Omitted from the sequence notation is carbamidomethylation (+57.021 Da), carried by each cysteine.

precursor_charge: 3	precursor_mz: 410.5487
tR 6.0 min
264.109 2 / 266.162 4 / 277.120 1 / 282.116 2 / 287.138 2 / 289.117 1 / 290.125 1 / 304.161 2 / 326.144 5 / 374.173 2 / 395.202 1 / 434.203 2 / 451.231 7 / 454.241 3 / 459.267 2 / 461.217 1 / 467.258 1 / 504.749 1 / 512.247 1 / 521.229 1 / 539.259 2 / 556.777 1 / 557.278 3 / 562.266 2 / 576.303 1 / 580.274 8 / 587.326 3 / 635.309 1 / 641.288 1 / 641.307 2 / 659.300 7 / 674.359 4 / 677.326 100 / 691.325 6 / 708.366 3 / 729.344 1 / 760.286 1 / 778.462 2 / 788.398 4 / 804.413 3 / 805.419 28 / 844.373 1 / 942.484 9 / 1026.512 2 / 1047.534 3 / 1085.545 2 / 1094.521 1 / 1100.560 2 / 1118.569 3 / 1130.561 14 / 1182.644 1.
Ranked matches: {"VSTHKPEFER": "99%"}
Modifications: none; Formula: C54H84N16O17; Calculated monoisotopic mass: 1228.6200 Da; Precursor error: +3.4 ppm; Explained intensity: 75%; Measured neutral mass: 1228.624 Da; Residues the ladder does not order: S2-T3, E9-R10
Peak annotations:
y5+ 677.33
y6+ 805.42
y9+ 1130.56
y7+ 942.48
y4+ 580.27
y3+ 451.23
int STH 326.14
y6-NH3+ 788.40
int HK 266.16
int STHK 454.24
y9-NH3++ 557.28
y8-NH3+ 1026.51
y2+ 304.16
y3-NH3+ 434.20
y2-NH3+ 287.14
int PEF 374.17
y4-H2O+ 562.27
int EF 277.12
y9-H2O++ 556.78
Apparently also in the isolation window: LADKIDADDKK (3+), giving y5+ 576.30, y6+ 691.33, y7+ 804.41, y9+ 1047.53, b10+ 1085.55, y10+ 1118.57

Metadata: Source species: Adineta vaga. Enzyme used for proteolysis: trypsin. Acquisition instrument: timsTOF Pro.